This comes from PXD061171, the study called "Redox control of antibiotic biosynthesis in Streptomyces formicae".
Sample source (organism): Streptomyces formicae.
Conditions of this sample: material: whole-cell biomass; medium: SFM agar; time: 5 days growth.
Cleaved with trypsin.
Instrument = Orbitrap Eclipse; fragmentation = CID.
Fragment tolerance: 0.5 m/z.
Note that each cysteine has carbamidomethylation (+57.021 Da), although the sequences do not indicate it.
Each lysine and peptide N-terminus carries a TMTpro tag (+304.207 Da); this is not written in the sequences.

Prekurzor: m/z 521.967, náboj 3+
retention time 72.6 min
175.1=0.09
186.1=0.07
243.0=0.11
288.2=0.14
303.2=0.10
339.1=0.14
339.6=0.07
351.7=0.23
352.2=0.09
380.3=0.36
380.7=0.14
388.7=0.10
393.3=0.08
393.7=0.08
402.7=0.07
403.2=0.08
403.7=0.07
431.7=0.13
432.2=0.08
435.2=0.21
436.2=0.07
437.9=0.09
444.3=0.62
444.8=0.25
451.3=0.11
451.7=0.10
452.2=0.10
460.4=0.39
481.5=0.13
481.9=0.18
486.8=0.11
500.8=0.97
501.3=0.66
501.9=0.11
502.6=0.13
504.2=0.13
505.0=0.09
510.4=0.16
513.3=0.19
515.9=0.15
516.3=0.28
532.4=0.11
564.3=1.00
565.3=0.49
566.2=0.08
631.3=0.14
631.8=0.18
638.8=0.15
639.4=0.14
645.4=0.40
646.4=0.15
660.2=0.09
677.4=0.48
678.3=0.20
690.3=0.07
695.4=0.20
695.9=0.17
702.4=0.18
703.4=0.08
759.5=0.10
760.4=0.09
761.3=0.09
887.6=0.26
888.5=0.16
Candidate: IGGLGGQIEM[Oxidation]IR
Confidence: very strong, 99%
Runners-up: n/a
Theoretical neutral mass: 1562.8775 Da
Matched intensity: 54%
Protein match: AAA ATPase forming ring-shaped complexes (arc, A0A291Q4L0)
Protein's organism: Streptomyces formicae
Precursor neutral mass: 1562.879 Da
Peak identities: 175.1: y1, 288.2: y2, 339.1: y5^2, 380.3: b6^2, 403.2: y6^2, 431.7: y7^2, 435.2: y3, 436.2: y3+i, 444.3: b7^2, 460.4: y8^2, 500.8: b8^2, 532.4: b3, 564.3: y4, 638.8: b10^2, 645.4: b4, 646.4: b4+i, 677.4: y5, 678.3: y5+i, 695.4: b11^2, 702.4: b5, 703.4: b5+i, 759.5: b6, 887.6: b7, 888.5: b7+i